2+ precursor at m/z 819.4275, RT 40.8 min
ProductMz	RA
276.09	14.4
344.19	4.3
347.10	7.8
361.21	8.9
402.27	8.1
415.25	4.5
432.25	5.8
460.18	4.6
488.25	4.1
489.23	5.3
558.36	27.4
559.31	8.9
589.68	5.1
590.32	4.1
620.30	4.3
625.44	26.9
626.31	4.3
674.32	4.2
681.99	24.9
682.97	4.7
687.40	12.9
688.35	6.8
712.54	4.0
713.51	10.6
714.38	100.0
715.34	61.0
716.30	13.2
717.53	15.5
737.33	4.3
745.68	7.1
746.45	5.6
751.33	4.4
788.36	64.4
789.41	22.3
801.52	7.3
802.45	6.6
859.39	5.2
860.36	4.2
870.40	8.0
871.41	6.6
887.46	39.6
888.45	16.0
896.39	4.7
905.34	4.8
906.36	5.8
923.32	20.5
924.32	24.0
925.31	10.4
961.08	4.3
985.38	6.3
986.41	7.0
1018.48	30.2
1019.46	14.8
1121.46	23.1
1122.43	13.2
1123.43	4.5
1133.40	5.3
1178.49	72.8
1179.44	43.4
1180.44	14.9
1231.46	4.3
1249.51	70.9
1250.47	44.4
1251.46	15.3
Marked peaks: 402.27: y3, 558.36: y5, 687.40: y6, 788.36: y7, 887.46: y8, 1018.48: y9, 1121.46: y10, 1178.49: y11, 589.68: y11(2+), 1249.51: y12, 625.44: y12(2+), 681.99: y13(2+), 717.53: y14(2+), 276.09: b3, 460.18: b5, 620.30: b7, 751.33: b8, 870.40: y8-17, 1231.46: y12-18, 361.21: a4, 432.25: a5, 489.23: a6, 923.32: a10, 559.31: y5 M+1, 688.35: y6 M+1, 789.41: y7 M+1, 888.45: y8 M+1, 1019.46: y9 M+1, 1122.43: y10 M+1, 1179.44: y11 M+1, 1250.47: y12 M+1
What it could be:
  FGAIAGCMVTEGVVKR (prob. 0.99)
PTMs: none | Elemental formula: C71H120N20O20S2 | Precursor error: -1.5 ppm | Explained intensity: 64% | Cleavages seen: 11 of 15 | Order not fixed by the main ion series: F1-G2, G12-V13, V14-R16

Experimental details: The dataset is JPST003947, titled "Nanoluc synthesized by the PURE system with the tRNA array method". The study builds a tRNA array method to express all 21 tRNAs from one polycistronic DNA template in a reconstituted cell-free transcription/translation system (PURE system), allowing genetic code reassignment. Nanoluc with five Leu CUU codons changed to ACG was translated with either tRNA-Thr(CGU) or tRNA-Leu(CGU), and LC-MS/MS checked which amino acid was incorporated at the ACG codons. Experimental condition: material: in vitro translated Nanoluc protein. Proteins were cut into peptides with trypsin. Acquired on LTQ Orbitrap Velos with CID. Fragment m/z values are accurate only to about 0.5.